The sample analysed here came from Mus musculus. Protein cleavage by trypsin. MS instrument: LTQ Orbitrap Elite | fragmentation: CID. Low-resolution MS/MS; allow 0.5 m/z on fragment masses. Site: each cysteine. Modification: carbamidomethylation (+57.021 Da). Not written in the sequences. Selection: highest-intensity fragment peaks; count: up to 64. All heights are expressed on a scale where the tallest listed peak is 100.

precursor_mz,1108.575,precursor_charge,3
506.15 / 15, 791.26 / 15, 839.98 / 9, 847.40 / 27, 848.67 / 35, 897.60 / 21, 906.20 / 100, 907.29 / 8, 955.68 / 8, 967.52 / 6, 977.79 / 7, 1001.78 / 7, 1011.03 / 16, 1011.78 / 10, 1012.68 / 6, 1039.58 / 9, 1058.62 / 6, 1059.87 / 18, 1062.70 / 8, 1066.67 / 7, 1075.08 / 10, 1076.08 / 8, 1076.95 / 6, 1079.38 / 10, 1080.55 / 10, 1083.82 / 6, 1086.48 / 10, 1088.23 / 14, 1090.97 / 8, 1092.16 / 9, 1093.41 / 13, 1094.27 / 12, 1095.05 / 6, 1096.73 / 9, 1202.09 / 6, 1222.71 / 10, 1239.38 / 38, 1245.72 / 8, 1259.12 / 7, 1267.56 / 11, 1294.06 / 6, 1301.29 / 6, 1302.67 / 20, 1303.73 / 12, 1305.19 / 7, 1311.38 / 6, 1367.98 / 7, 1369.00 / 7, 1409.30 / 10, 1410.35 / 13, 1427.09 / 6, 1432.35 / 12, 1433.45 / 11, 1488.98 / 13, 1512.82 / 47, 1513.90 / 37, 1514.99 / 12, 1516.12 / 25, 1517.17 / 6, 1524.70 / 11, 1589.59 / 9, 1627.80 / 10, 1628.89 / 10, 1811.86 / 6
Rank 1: HRPDLIDYSKLNKDDPIGNINLAMEIAEK selected as M+1 (0.40) or HRPDLIDYSKLNKDDPIGNIN[Deamidated]LAMEIAEK (0.25) or HRPDLIDYSKLNKDDPIGN[Deamidated]INLAMEIAEK (0.20) or none of these (0.15)
From protein: Alpha-actinin-2 (Actn2, Q9JI91) | Protein positions: 193-221 | Taxon: Mus musculus
Assignments for the first candidate:
m/z 1245.72: y11+
m/z 1302.67: y12+ +G
m/z 1512.82: y14+ +PI
m/z 1627.80: y15+ +D
m/z 1409.30: y25++
m/z 1062.70: y28+++ +RPD
m/z 506.15: b4+
m/z 847.40: b7+ +LID
m/z 848.67: b14++
m/z 906.20: b15++ +D
m/z 1011.03: b17++ +PI
m/z 1039.58: b18++ +G
m/z 1096.73: b19++ +N
m/z 1432.35: b25++
m/z 1488.98: b26++ +I
m/z 1524.70: b27++ +A
m/z 1059.87: b28+++ +E
m/z 791.26: y7+ or b13++
m/z 1303.73: y12+ isotope
m/z 1513.90: y14+ isotope
m/z 1628.89: y15+ isotope